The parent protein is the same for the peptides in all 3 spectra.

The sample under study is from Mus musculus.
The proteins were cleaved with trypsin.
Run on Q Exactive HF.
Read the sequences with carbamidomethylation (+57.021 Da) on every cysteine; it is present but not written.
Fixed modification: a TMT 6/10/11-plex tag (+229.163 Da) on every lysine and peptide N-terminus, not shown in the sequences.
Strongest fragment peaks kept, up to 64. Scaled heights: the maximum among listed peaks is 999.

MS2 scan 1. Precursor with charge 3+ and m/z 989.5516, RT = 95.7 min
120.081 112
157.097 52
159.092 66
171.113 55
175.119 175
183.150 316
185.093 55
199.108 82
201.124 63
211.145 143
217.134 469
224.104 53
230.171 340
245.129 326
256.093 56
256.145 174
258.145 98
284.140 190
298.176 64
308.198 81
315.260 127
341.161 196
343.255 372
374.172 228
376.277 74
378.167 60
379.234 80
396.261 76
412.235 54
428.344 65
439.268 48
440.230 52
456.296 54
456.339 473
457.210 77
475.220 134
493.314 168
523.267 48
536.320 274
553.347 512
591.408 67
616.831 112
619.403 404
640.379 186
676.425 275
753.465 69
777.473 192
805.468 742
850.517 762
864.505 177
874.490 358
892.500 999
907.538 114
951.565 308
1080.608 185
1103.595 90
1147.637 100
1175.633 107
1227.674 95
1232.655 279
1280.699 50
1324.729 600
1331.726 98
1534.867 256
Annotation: Imm-F 120.081, int GV 157.097, Imm-W 159.092, int TP-CO 171.113, y1 175.119, int PI-CO 183.150, int SP 185.093, int TP 199.108, int VT 201.124, int PI 211.145, int PF-CO 217.134, cleaved tag 230.171, int PF 245.129, int PW-CO 256.145, int GVT 258.145, int PW 284.140, int VTP 298.176, int PIP 308.198, a1 315.260, int PWG 341.161, b1 343.255, int PFE 374.172, int FET 378.167, int PPIA 379.234, a2 428.344, y4-NH3 439.268, int PWGV 440.230, y4 456.296, b2 456.339, int PFET 475.220, y5-NH3 536.320, y5 553.347, a3 591.408, b3 619.403, y6 640.379, b4 676.425, y7 753.465, a5 777.473, b5 805.468, y8 850.517, a6 864.505, b6-H2O 874.490, b6 892.500, y9 951.565, y10 1080.608, a8 1147.637, b8 1175.633, y11 1227.674, b9 1232.655, y12 1324.729, b10 1331.726, y14 1534.867
Match: LLYGESPWGVTPIPFETPLSPPIAR
Confidence: confident

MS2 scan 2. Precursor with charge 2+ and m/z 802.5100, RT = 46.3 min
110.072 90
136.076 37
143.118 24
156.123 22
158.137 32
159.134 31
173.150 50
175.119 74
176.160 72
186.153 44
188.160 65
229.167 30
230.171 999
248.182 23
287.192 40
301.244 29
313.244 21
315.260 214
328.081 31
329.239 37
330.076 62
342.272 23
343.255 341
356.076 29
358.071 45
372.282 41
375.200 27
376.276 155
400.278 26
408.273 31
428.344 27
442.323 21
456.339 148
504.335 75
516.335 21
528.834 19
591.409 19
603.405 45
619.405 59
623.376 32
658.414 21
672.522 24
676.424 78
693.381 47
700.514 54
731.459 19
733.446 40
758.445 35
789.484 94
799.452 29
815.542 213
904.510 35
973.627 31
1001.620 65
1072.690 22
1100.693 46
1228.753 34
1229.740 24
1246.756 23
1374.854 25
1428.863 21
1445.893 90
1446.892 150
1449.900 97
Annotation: cleaved tag 230.171, a1 315.260, b1 343.255, y1 376.276, y2 504.335, y3 603.405, a2 672.522, b2 700.514, int KDWV 758.445, y4 789.484, b3 815.542, y5 904.510, a4 973.627, b4 1001.620, a5 1072.690, b5 1100.693, b6 1228.753
Match: LKDWVQK
Confidence: fairly confident

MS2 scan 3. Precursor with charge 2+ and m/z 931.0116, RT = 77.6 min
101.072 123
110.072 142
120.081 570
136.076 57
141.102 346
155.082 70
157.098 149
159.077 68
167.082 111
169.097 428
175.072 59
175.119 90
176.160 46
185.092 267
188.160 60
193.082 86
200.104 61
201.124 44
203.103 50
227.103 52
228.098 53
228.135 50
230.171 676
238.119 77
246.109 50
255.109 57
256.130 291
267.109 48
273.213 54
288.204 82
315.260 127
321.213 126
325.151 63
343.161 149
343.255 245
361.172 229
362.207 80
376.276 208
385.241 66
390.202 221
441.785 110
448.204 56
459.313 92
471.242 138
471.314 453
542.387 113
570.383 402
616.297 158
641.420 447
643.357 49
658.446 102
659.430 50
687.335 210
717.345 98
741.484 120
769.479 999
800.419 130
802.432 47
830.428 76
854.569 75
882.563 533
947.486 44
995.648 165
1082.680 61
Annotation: Imm-Q 101.072, y2-H2O 175.072, y2 193.082, cleaved tag 230.171, int SPA-H2O 238.119, y3-H2O 246.109, int SPA 256.130, a1 315.260, y4-H2O 343.161, b1 343.255, y4 361.172, y5 448.204, b2 471.314, a3 542.387, b3 570.383, b4 641.420, a5 741.484, b5 769.479, a6 854.569, b6 882.563, b7 995.648, b8 1082.680
Match: IQVAQLLSTTESPASS
Confidence: confident

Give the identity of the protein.
Acetyl-CoA carboxylase 2 (Acacb, E9Q4Z2).